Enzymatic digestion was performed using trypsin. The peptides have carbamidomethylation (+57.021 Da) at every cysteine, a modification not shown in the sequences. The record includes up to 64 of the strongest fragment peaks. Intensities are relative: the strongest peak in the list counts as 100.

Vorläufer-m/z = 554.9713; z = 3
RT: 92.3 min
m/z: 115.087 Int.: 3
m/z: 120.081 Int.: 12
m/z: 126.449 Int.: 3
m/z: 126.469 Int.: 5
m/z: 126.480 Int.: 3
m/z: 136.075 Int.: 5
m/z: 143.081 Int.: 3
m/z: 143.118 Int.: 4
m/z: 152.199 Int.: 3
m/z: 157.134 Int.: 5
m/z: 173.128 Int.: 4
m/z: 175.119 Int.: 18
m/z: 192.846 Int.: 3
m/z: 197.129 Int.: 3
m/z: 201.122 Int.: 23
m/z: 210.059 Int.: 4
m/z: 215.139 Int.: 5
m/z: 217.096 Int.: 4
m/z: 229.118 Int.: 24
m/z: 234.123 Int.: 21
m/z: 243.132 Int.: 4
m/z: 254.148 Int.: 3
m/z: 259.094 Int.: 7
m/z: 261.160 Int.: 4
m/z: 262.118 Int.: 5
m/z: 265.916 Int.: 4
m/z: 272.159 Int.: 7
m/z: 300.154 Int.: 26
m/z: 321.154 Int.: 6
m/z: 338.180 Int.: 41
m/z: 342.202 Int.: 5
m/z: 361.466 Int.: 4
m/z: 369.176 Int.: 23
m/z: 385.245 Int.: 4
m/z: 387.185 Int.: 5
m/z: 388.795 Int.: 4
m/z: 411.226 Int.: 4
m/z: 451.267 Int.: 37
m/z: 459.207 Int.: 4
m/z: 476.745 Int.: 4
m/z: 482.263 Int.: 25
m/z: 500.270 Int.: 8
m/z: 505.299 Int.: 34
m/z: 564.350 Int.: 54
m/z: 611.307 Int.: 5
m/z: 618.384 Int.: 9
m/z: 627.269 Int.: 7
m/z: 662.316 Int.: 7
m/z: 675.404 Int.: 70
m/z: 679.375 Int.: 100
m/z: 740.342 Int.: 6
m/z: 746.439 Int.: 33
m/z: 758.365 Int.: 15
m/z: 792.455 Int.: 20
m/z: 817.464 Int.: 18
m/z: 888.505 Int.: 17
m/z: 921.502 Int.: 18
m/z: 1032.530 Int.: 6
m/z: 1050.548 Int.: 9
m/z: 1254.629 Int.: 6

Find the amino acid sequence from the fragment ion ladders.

Given a precursor m/z of 554.9713 and a charge of 3+, the neutral mass equals 1661.892 Da.

y series, reading in from the C-terminus, initial value water plus a proton (19.018):
y1 175.119: +156.101 = R
y2 338.180: +163.061 = Y
y3 451.267: +113.087 = L/I
y4 564.350: +113.083 = L/I
y5 679.375: +115.025 = D
y6 792.455: +113.080 = L/I
y7 921.502: +129.047 = E
y8 1050.548: +129.046 = E
Remainder from the last y ion to MH+: 612.35 = an unresolved gap

Start at 1.007 (a proton) and follow the b series from the N-terminus:
b2 229.118: +228.111 = a gap consistent with D + L/I, or E + V, or M + P
b3 300.154: +71.036 = A
b5 500.270: +200.116 = a gap consistent with L/I + S, or T + V

Between the cleavages of b 500.270 and y 1050.548, by the precursor mass: 113.09 = L/I

Reading, N- to C-terminus: <gap 228.111>A<gap 200.116>LEELDLLYR (unresolved stretches are given as masses). Read L as L or I.

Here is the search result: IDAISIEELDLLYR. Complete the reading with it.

The gap of 228.111 is ID, calculated 228.111.
The gap of 200.116 is IS, calculated 200.116.
Total: 1661.888 Da calculated, 1661.892 Da from the precursor.

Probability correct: 0.95
Fragment annotation:
* 136.08 = Y immonium
* 175.12 = y1
* 201.12 = a2
* 215.14 = internal IE-CO
* 229.12 = b2
* 243.13 = internal IE
* 259.09 = internal EE
* 272.16 = a3
* 300.15 = b3
* 321.15 = y2-NH3
* 338.18 = y2
* 342.20 = internal LDL
* 385.25 = internal AISI
* 387.19 = internal DAIS
* 451.27 = y3
* 459.21 = internal SIEE
* 482.26 = b5-H2O
* 500.27 = b5
* 564.35 = y4
* 679.38 = y5
* 792.46 = y6
* 921.50 = y7
* 1032.53 = y8-H2O
* 1050.55 = y8
Likely interfering peptide: NFLESALAAAGIGSTLK, charge 3, m/z 554.97; its peaks: b2 262.12, y5 505.30, y6 618.38, b6 662.32, y7 675.40, y8 746.44